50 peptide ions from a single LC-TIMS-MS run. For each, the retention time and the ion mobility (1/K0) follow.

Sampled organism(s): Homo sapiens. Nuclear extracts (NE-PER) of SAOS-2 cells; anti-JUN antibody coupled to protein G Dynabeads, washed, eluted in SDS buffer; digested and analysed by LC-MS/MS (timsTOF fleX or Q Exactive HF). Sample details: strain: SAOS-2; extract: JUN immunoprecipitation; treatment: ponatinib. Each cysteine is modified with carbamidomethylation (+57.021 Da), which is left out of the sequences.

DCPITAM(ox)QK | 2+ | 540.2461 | 14.1 min | 0.819
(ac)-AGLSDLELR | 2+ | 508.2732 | 69.0 min | 0.818
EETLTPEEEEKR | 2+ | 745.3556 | 14.8 min | 0.929
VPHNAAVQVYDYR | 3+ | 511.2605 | 27.1 min | 0.788
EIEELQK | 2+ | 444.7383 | 15.9 min | 0.763
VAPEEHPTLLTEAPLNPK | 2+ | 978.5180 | 47.6 min | 1.131
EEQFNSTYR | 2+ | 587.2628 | 18.3 min | 0.834
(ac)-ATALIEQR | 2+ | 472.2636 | 34.9 min | 0.779
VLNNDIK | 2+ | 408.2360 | 13.5 min | 0.712
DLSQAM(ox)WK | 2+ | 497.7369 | 27.7 min | 0.797
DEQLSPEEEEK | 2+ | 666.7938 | 19.8 min | 0.885
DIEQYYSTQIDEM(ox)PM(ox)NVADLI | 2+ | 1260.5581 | 84.3 min | 1.243
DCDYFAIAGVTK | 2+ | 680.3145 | 63.2 min | 0.908
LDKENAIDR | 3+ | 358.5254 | 12.5 min | 0.684
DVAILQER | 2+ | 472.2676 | 33.8 min | 0.775
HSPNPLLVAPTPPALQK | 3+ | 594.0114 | 53.3 min | 0.848
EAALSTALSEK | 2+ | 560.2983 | 29.1 min | 0.844
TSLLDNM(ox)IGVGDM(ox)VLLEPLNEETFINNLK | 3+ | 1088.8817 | 87.9 min | 1.020
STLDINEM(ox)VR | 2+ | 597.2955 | 30.0 min | 0.853
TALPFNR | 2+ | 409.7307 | 28.0 min | 0.718
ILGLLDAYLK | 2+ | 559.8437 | 80.2 min | 0.864
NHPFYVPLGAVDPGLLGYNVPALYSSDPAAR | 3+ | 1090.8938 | 83.8 min | 1.032
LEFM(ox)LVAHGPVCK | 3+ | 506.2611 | 46.5 min | 0.768
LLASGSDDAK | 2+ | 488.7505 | 12.7 min | 0.799
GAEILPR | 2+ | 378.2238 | 21.8 min | 0.706
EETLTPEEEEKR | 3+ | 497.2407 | 14.8 min | 0.773
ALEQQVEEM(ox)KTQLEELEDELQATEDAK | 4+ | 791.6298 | 78.3 min | 0.958
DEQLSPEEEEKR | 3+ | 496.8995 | 15.0 min | 0.763
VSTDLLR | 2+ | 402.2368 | 27.0 min | 0.726
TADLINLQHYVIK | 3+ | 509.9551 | 61.2 min | 0.788
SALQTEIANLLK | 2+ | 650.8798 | 78.0 min | 0.939
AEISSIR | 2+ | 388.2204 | 15.0 min | 0.715
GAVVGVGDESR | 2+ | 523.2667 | 17.8 min | 0.805
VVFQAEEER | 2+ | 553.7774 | 22.8 min | 0.855
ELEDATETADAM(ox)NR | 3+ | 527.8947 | 21.2 min | 0.797
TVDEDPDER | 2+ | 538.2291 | 11.8 min | 0.814
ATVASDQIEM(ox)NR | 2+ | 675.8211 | 18.0 min | 0.890
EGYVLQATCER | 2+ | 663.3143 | 28.4 min | 0.898
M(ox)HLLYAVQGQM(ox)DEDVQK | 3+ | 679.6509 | 31.0 min | 0.842
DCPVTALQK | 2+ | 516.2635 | 23.5 min | 0.782
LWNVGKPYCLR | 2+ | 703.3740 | 43.3 min | 0.961
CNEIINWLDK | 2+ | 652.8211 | 66.2 min | 0.884
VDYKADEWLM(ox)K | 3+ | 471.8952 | 36.9 min | 0.737
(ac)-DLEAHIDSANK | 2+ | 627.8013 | 24.2 min | 0.870
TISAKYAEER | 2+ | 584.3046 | 13.0 min | 0.879
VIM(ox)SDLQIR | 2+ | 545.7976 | 32.1 min | 0.821
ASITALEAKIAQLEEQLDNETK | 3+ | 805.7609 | 82.8 min | 1.000
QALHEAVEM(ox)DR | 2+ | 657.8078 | 12.8 min | 0.890
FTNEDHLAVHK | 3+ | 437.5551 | 13.3 min | 0.701
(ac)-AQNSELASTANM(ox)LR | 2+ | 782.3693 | 37.0 min | 0.954